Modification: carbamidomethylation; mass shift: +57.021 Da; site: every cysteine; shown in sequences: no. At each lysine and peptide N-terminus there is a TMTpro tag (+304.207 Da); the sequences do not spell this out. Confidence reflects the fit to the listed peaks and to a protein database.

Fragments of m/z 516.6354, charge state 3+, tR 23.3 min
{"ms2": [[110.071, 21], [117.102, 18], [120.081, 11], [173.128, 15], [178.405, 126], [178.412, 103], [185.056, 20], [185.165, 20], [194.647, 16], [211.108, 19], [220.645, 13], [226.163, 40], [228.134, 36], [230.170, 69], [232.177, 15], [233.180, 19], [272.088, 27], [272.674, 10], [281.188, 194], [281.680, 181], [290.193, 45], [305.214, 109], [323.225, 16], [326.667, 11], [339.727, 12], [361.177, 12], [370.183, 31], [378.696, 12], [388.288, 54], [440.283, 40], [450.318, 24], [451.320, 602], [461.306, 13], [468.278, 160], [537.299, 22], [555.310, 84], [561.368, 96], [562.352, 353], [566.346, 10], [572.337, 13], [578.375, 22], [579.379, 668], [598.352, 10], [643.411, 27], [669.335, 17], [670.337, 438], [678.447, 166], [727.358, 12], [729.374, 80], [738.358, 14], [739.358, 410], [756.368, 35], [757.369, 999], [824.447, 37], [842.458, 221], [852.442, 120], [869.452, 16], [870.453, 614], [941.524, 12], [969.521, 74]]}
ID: YSDSLVQK [99%]
Mods: only the fixed ones | Monoisotopic mass: 1546.8852 Da | Mass error: -0.5 ppm | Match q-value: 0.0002 | Protein match: DNA mismatch repair protein Msh6 (MSH6, P52701) | Location: 469-476 | Order not fixed by the main ion series: none
Matched peaks: 226.163 (y(1) 2+), 228.134 (VQ internal), 281.680 (y(2)-NH3 2+), 290.193 (y(2) 2+), 305.214 (tag ion), 339.727 (y(3) 2+), 440.283 (a(1)), 451.320 (y(1)), 468.278 (b(1)), 537.299 (b(2)-H2O), 555.310 (b(2)), 561.368 (y(2)-H2O), 562.352 (y(2)-NH3), 579.379 (y(2)), 670.337 (b(3)), 678.447 (y(3)), 729.374 (a(4)), 739.358 (b(4)-H2O), 757.369 (b(4)), 842.458 (a(5)), 852.442 (b(5)-H2O), 870.453 (b(5)), 941.524 (a(6)), 969.521 (b(6))

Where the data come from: organism=Homo sapiens. Conditions of this sample: strain: HCT116; material: cell lysate; extract: soluble fraction after 48-58 °C heat gradient; multiplexed treatments: water control, O-acetyl-ADP-ribose, ADP-ribose, nicotinamide, NAD, AMP (1 mM each). The proteins underwent trypsin digestion. Fragmentation: HCD; instrument: Orbitrap Fusion Lumos.